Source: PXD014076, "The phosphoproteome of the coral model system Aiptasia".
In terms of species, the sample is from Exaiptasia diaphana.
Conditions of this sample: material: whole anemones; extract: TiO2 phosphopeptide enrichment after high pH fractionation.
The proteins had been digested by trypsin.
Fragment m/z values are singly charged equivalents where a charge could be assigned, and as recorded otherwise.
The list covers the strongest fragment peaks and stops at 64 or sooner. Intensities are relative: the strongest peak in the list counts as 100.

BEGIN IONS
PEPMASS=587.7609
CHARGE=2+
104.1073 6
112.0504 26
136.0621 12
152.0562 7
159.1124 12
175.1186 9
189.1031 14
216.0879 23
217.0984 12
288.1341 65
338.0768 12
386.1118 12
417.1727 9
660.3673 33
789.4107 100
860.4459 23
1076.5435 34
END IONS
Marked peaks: y7 at 789.4107; b3-H3PO4 at 288.1341; y6 at 660.3673; y8 at 860.4459; b2-H3PO4 at 217.0984; b3 at 386.1118; y1 at 175.1186; b4-H3PO4 at 417.1727
Best candidate: S[Phospho]FAEADSIVR
Posterior probability: 90%
Other possibilities: none
Elemental formula: C47H76N13O20P; Calculated monoisotopic mass: 1173.5067 Da; Mass error: +0.4 ppm; Cleavages seen: 4 of 9; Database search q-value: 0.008; Protein: FERM domain-containing protein (A0A913X6X0); Organism: Exaiptasia diaphana; Precursor neutral mass: 1173.507 Da; Order taken from the database: S1-F2, A5-V9